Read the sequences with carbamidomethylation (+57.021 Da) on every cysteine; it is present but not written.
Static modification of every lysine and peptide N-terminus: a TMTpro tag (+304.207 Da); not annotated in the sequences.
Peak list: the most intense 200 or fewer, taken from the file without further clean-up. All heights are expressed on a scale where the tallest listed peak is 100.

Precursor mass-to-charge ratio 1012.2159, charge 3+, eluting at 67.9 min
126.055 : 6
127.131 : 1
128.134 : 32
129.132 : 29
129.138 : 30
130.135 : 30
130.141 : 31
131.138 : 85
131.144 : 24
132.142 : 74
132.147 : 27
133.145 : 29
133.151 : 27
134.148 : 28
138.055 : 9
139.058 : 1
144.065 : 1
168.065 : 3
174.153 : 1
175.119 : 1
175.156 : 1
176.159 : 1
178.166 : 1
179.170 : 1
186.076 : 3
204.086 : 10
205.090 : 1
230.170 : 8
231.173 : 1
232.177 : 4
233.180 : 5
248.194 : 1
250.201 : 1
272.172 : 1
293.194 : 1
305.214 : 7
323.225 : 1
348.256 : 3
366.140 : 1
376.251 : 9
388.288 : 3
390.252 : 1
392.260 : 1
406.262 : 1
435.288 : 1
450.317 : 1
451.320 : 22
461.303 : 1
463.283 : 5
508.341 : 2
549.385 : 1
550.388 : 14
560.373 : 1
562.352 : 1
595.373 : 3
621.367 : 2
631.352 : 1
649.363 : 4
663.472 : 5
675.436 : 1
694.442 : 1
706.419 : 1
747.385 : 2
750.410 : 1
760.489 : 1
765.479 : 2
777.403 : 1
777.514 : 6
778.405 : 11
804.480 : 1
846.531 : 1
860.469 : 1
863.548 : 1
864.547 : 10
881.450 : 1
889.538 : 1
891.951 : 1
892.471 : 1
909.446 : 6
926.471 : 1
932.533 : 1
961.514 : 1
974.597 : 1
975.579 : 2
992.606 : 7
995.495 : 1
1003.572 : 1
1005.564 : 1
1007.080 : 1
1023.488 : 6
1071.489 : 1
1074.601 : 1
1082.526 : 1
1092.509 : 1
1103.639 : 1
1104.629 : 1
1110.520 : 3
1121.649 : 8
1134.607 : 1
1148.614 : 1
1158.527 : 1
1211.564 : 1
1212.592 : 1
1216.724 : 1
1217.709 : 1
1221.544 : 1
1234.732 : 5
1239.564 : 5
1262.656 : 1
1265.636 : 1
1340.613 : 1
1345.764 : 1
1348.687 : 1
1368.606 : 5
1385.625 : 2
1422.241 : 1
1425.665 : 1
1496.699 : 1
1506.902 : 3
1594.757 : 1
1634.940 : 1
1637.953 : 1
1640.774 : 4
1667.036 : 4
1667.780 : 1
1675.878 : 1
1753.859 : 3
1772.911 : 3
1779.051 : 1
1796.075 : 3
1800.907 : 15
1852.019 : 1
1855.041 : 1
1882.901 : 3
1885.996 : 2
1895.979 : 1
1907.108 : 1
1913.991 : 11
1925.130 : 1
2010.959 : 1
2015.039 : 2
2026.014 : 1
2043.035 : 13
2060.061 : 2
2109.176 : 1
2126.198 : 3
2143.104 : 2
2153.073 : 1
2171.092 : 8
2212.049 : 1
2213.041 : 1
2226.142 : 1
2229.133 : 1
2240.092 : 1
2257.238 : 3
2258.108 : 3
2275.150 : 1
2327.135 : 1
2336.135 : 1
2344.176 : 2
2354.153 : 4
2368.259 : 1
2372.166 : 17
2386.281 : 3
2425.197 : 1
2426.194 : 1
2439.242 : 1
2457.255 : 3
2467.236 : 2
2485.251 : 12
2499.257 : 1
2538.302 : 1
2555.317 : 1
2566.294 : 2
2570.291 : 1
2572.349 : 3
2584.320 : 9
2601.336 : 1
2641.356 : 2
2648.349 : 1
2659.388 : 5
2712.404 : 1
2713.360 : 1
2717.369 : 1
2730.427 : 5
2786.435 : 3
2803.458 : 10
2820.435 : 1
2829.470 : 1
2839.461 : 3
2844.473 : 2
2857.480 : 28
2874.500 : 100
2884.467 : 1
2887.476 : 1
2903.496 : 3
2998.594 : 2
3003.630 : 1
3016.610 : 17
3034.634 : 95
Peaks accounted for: 451.320 y1, 550.388 y2, 663.472 y3, 777.514 y4, 864.547 y5, 992.606 y6, 1121.649 y7, 1234.732 y8, 1667.036 y9, 1796.075 y10, 1925.130 y11, 2126.198 y13, 2257.238 y14, 2386.281 y15, 2572.349 y16, 2659.388 y17, 376.251 b1, 463.283 b2, 649.363 b3, 778.405 b4, 909.446 b5, 1023.488 b6, 1110.520 b7, 1239.564 b8, 1368.606 b9, 1800.907 b10, 1913.991 b11, 2043.035 b12, 2171.092 b13, 2258.108 b14, 2372.166 b15, 2485.251 b16, 2584.320 b17, 760.489 y4-NH3, 846.531 y5-H2O, 974.597 y6-H2O, 975.579 y6-NH3, 1103.639 y7-H2O, 1216.724 y8-H2O, 1217.709 y8-NH3, 1779.051 y10-NH3, 889.538 y10-H2O 2+, 1907.108 y11-H2O, 2109.176 y13-NH3, 2368.259 y15-H2O, 2555.317 y16-NH3, 2641.356 y17-H2O, 631.352 b3-H2O, 1092.509 b7-H2O, 1221.544 b8-H2O, 891.951 b10-H2O 2+, 1895.979 b11-H2O, 2026.014 b12-NH3, 2153.073 b13-H2O, 2354.153 b15-H2O, 2467.236 b16-H2O, 2566.294 b17-H2O, 348.256 a1, 435.288 a2, 621.367 a3, 750.410 a4, 881.450 a5, 995.495 a6, 1082.526 a7, 1211.564 a8, 1340.613 a9, 1772.911 a10, 1885.996 a11, 2015.039 a12, 2143.104 a13, 2344.176 a15, 2457.255 a16, 3034.634 p, 562.352 int EK, 675.436 int EKL, 804.480 int EEKL, 305.214 tag ion, 127.131 reporter ion, 128.134 reporter ion, 129.132 reporter ion, 129.138 reporter ion, 130.135 reporter ion, 130.141 reporter ion, 131.138 reporter ion, 131.144 reporter ion, 132.142 reporter ion, 132.147 reporter ion, 133.145 reporter ion, 133.151 reporter ion, 134.148 reporter ion
Suggested sequence: ASWEMNSEEKLEQSNIVK, 99%
Chemical formula: C114[13C]21H219N27[15N]6O42S | Mass error: -0.1 ppm | Explained intensity: 73% | Bond coverage: 17 of 17 | From protein: Peptidyl-prolyl cis-trans isomerase FKBP4 (Fkbp4, Q9QVC8) | Residues: 257-274 | Neutral mass: 3033.626 Da | Stretches of unproven order: none

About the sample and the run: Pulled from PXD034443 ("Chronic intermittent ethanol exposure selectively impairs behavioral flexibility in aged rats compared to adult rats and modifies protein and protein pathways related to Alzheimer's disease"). organism=Rattus norvegicus. Digestion enzyme: trypsin. The instrument was Q Exactive HF.